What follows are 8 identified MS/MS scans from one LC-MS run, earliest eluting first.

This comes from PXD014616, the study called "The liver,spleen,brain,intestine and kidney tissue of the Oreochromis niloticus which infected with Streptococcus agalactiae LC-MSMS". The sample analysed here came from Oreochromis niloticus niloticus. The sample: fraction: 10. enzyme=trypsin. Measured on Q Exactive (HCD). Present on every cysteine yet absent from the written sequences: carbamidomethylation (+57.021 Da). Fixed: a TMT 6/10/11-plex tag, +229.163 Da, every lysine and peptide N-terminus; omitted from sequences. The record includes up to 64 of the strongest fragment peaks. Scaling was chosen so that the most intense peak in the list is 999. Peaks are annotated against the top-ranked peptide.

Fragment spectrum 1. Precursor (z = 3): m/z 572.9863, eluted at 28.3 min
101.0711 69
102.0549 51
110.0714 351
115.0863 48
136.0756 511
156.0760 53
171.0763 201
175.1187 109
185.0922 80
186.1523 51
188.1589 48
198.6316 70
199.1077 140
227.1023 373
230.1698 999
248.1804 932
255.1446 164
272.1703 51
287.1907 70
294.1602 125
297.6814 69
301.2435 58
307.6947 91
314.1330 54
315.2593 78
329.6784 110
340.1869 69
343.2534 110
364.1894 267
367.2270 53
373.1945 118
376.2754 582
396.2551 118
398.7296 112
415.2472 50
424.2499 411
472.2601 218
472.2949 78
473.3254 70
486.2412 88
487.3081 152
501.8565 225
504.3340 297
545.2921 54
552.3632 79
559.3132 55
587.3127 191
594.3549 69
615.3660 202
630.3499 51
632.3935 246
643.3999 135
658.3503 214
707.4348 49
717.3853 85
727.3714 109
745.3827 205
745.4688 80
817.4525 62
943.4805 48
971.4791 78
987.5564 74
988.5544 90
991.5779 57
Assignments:
376.2754,y1
504.3340,y2
632.3935,y3
745.4688,y4
287.1907,b1
424.2499,b2
587.3127,b3
294.1602,b3²⁺
658.3503,b4
329.6784,b4²⁺
745.3827,b5
373.1945,b5²⁺
971.4791,b7
486.2412,b7²⁺
487.3081,y2-NH3
615.3660,y3-NH3
727.3714,b5-H2O
364.1894,b5-H2O²⁺
396.2551,a2
559.3132,a3
717.3853,a5
943.4805,a7
185.0922,int. SP
199.1077,int. PE-CO
227.1023,int. PE
314.1330,int. SPE
340.1869,int. PEI
101.0711,Q immonium
102.0549,E immonium
110.0714,H immonium
136.0756,Y immonium
230.1698,intact tag
Potential peptides:
1. GHYASPEIQQK picked at isotope +1	99%
Elemental formula: C71[13C]8H124N18[15N]2O22 | Observed mass: 1715.937 Da (M+1 peak)

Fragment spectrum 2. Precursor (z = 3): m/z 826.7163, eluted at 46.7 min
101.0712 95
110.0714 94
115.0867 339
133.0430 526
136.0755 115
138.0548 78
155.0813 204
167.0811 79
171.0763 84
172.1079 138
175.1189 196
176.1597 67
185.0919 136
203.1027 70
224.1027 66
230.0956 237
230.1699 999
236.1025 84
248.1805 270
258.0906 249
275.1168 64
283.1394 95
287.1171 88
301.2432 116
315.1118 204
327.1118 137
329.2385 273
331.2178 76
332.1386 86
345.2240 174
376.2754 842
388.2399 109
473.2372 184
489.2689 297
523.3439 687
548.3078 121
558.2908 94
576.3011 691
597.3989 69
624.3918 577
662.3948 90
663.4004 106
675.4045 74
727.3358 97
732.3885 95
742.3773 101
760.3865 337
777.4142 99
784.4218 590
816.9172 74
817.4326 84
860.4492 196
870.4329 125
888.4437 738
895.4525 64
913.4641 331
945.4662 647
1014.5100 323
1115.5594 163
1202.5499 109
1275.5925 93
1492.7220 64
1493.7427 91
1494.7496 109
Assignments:
376.2754,y1
523.3439,y2
624.3918,y3
784.4218,y4
913.4641,y5
1014.5100,y6
1115.5594,y7
1275.5925,y8
329.2385,b1
489.2689,b2
576.3011,b3
760.3865,b5
888.4437,b6
945.4662,b7
1202.5499,b9
895.4525,y5-H2O
742.3773,b5-H2O
870.4329,b6-H2O
301.2432,a1
548.3078,a3
732.3885,a5
860.4492,a6
155.0813,int. GP
167.0811,int. SP-H2O
185.0919,int. SP
203.1027,int. TT
230.0956,int. PC-CO
258.0906,int. PC
283.1394,int. QGP
315.1118,int. GPC
101.0712,Q immonium
133.0430,C(cam) immonium
230.1699,intact tag
Potential peptides:
1. VCSPSQGPCCTTECTFK picked at isotope +1	99%
Elemental formula: C96[13C]8H167N25[15N]2O34S4 | Observed mass: 2477.127 Da (M+1 peak)

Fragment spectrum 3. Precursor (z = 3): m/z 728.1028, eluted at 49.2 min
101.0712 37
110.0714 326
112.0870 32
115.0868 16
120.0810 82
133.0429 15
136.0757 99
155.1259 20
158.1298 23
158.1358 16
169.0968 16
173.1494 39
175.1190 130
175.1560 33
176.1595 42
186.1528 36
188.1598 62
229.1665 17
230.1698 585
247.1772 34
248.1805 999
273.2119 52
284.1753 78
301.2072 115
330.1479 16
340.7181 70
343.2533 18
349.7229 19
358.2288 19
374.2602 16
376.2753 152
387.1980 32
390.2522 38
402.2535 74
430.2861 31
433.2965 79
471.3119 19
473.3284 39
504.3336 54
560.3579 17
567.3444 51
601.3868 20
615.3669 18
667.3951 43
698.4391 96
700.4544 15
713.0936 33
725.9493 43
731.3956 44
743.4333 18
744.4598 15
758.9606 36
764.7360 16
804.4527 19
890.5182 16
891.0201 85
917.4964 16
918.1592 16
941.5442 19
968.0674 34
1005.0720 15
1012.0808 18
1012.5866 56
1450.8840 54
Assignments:
376.2753,y1
433.2965,y2
504.3336,y3
601.3868,y4
698.4391,y5
349.7229,y5²⁺
1450.8840,y12
725.9493,y12²⁺
890.5182,y15²⁺
301.2072,b1
402.2535,b2
731.3956,b5
273.2119,a1
374.2602,a2
471.3119,a3
112.0870,R-NH3 immonium
230.1698,intact tag
891.0201,y15²⁺ 13C
Potential peptides:
1. ATPMTPTVTVVRPPAGK picked at isotope +1	99%
Elemental formula: C92[13C]8H171N23[15N]2O26S | Observed mass: 2181.287 Da (M+1 peak)

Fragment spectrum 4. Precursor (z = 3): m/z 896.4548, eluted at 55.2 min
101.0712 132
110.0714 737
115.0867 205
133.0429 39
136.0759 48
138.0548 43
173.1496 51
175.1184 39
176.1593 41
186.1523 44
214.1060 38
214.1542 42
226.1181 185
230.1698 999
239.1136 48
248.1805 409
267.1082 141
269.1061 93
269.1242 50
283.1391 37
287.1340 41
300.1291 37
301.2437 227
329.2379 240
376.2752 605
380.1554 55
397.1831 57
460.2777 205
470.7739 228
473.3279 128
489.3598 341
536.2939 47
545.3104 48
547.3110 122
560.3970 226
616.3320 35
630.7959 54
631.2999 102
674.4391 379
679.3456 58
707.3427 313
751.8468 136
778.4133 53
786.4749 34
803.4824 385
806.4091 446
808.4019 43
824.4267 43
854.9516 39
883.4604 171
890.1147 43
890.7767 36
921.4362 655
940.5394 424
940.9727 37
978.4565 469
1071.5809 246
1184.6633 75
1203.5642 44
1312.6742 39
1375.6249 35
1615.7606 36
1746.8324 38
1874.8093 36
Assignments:
376.2752,y1
489.3598,y2
560.3970,y3
674.4391,y4
803.4824,y5
940.5394,y6
470.7739,y6²⁺
1071.5809,y7
536.2939,y7²⁺
1184.6633,y8
854.9516,y13²⁺
883.4604,y14²⁺
940.9727,y15²⁺
329.2379,b1
460.2777,b2
547.3110,b3
707.3427,b4
806.4091,b5
921.4362,b6
978.4565,b7
1203.5642,b9
1615.7606,b13
301.2437,a1
679.3456,a4
778.4133,a5
890.1147,parent-H2O³⁺
226.1181,int. PQ
239.1136,int. HE-CO
267.1082,int. HE
269.1061,int. MH
283.1391,int. GPQ
300.1291,int. QGN
397.1831,int. PQGN
101.0712,Q immonium
110.0714,H immonium
133.0429,C(cam) immonium
230.1698,intact tag
Potential peptides:
1. VMSCVN(deam)GPQGNQLMHENALK picked at isotope +1	90%
Elemental formula: C107[13C]8H190N30[15N]2O35S3 | Observed mass: 2686.343 Da (M+1 peak)

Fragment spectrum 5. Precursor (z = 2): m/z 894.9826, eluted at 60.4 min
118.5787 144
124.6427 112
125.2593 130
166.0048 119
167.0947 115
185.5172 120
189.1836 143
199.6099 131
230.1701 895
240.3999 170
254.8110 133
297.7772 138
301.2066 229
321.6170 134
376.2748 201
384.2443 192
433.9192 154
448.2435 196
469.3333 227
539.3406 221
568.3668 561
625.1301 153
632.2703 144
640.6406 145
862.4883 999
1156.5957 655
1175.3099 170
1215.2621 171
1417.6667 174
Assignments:
376.2748,y1
539.3406,y2
1156.5957,y7
301.2066,b1
448.2435,b2
384.2443,b2-CH4SO
568.3668,b4-CH4SO
862.4883,parent-CH4SO²⁺
230.1701,intact tag
Potential peptides:
1. AM(ox)LAPYVEEYK picked at isotope +1	99%
Elemental formula: C77[13C]8H132N14[15N]2O23S | Observed mass: 1787.951 Da (M+1 peak)

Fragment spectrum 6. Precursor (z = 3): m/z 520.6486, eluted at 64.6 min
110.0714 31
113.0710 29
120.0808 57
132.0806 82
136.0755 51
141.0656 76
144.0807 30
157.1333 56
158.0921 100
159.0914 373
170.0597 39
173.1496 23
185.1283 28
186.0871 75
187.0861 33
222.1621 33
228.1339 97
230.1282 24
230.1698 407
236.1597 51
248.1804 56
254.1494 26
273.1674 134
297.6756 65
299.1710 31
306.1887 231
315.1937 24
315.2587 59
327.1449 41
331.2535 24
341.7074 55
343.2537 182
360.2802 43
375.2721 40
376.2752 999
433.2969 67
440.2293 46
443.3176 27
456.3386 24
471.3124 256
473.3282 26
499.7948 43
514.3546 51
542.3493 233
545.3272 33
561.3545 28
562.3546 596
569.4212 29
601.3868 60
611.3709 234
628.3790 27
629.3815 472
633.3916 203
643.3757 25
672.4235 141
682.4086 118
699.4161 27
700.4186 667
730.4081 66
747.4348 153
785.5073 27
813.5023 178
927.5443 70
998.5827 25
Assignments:
376.2752,y1
562.3546,y2
633.3916,y3
747.4348,y4
343.2537,b1
471.3124,b2
542.3493,b3
629.3815,b4
700.4186,b5
813.5023,b6
927.5443,b7
998.5827,b8
273.1674,y2-NH3²⁺
730.4081,y4-NH3
611.3709,b4-H2O
682.4086,b5-H2O
315.2587,a1
443.3176,a2
514.3546,a3
601.3868,a4
672.4235,a5
785.5073,a6
157.1333,int. AL-CO
158.0921,int. NA-CO
185.1283,int. AL
186.0871,int. NA
228.1339,int. LN
299.1710,int. ALN
159.0914,W immonium
230.1698,intact tag
Potential peptides:
1. LQASALNAWK	99%
Elemental formula: C66[13C]8H120N16[15N]2O18 | Mass error: +0.2 ppm | Observed mass: 1558.924 Da

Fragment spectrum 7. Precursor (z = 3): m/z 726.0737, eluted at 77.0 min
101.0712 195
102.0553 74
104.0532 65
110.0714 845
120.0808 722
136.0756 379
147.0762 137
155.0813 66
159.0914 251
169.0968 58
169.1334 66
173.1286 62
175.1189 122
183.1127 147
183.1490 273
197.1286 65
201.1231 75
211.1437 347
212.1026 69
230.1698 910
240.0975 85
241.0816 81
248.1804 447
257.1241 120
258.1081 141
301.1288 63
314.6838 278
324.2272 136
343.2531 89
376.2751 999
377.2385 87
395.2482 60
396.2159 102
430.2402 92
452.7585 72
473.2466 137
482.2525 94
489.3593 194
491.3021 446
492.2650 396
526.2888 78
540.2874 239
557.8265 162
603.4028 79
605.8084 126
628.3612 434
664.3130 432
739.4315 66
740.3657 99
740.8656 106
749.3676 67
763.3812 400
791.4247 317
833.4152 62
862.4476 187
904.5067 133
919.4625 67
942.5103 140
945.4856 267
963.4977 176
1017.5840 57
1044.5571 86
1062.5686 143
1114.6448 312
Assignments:
376.2751,y1
491.3021,y2
628.3612,y3
314.6838,y3²⁺
791.4247,y4
396.2159,y4²⁺
904.5067,y5
452.7585,y5²⁺
1017.5840,y6
1114.6448,y7
557.8265,y7²⁺
377.2385,b1
492.2650,b2
664.3130,b4
763.3812,b5
862.4476,b6
963.4977,b7
1062.5686,b8
945.4856,b7-H2O
1044.5571,b8-H2O
169.1334,int. VP-CO
173.1286,int. VT-CO
183.1127,int. VT-H2O
183.1490,int. PL-CO
197.1286,int. VP
201.1231,int. VT
211.1437,int. PL
301.1288,int. YH
324.2272,int. PLL
110.0714,H immonium
120.0808,F immonium
136.0756,Y immonium
230.1698,intact tag
Potential peptides:
1. FN(deam)GDVVTVPLLYHDK	99%
Elemental formula: C96[13C]8H160N20[15N]2O28 | Mass error: +0.5 ppm | Observed mass: 2175.199 Da

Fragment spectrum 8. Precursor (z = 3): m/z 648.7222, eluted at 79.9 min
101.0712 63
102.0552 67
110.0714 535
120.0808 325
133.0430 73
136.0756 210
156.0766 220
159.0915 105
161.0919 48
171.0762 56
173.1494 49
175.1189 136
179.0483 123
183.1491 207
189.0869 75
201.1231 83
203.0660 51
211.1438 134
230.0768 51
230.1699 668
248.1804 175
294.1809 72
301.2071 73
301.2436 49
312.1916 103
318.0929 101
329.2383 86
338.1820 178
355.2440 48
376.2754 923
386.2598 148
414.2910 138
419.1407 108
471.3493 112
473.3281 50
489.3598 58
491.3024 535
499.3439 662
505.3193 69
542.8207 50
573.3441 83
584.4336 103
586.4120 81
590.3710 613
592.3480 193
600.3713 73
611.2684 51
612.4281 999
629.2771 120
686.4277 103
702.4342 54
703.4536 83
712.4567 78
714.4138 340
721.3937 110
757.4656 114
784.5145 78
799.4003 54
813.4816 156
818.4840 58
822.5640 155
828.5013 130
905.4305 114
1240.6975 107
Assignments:
376.2754,y1
491.3024,y2
590.3710,y3
703.4536,y4
818.4840,y5
329.2383,b1
386.2598,b2
499.3439,b3
612.4281,b4
822.5640,b6
1240.6975,b10
573.3441,y3-NH3
686.4277,y4-NH3
301.2436,a1
471.3493,a3
584.4336,a4
161.0919,int. TS-CO
171.0762,int. TS-H2O
183.1491,int. IP-CO
189.0869,int. TS
203.0660,int. SD
211.1438,int. IP
294.1809,int. PLT-H2O
312.1916,int. PLT
318.0929,int. SDD
419.1407,int. TSDD
629.2771,int. PLTSDD
230.1699,intact tag
Potential peptides:
1. VGLIPLTSDDIVDK picked at isotope +1	99%
Elemental formula: C82[13C]8H153N17[15N]2O27 | Observed mass: 1943.145 Da (M+1 peak)